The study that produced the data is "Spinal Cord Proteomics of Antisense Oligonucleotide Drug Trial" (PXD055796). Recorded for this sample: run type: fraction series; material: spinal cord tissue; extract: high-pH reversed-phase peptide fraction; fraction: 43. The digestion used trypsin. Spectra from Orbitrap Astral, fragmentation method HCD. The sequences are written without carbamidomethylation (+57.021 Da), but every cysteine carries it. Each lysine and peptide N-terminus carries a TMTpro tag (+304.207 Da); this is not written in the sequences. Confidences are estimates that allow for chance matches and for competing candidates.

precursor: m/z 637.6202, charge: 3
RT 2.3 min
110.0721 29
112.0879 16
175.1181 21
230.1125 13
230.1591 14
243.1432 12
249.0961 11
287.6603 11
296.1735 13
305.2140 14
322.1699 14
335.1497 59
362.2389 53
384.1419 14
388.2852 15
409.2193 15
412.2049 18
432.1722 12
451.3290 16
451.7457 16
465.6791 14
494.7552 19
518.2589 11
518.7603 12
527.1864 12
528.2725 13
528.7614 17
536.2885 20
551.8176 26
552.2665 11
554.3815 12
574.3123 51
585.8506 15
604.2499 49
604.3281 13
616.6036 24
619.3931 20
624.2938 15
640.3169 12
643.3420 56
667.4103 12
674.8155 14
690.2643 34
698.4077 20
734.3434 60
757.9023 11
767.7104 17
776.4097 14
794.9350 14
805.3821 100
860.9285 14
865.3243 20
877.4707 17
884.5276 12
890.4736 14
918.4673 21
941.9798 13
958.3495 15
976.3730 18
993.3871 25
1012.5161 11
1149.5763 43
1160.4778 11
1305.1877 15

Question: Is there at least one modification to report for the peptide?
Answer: No modifications to list.

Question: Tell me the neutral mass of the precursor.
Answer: The m/z less the proton mass (1.00728), all multiplied by 3, is 1909.839 Da.

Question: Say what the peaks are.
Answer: 175.12 y(1) +R, 335.15 y(2) +C, 604.25 y(5) +PGD, 865.32 y(7) +TC, 993.39 y(8) +Q, 362.24 b(1) +G, 574.31 b(3) +PD, 734.34 b(4) +C, 805.38 b(5) +A, 918.47 b(6) +I, 432.17 y(3)-H2O, 976.37 y(8)-NH3, 1160.48 y(10)-NH3, 890.47 a(6), 112.09 imm. R-NH3, 305.21 cleaved tag

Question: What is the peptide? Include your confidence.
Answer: GPDCAIQTCPGDCR (confidence 99%)

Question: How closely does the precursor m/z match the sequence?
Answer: Theoretical m/z = 637.6208, thus error = -0.9 ppm.

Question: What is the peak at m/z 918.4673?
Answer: The peak at m/z 918.4673 comes from b(6), that is, the first 6 residues (GPDCAI), charge 1+.

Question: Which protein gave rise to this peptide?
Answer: Tenascin-X (TNXB, P22105), residues 711 to 724.

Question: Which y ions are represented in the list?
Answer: y1, y2, y5, y7 and y8.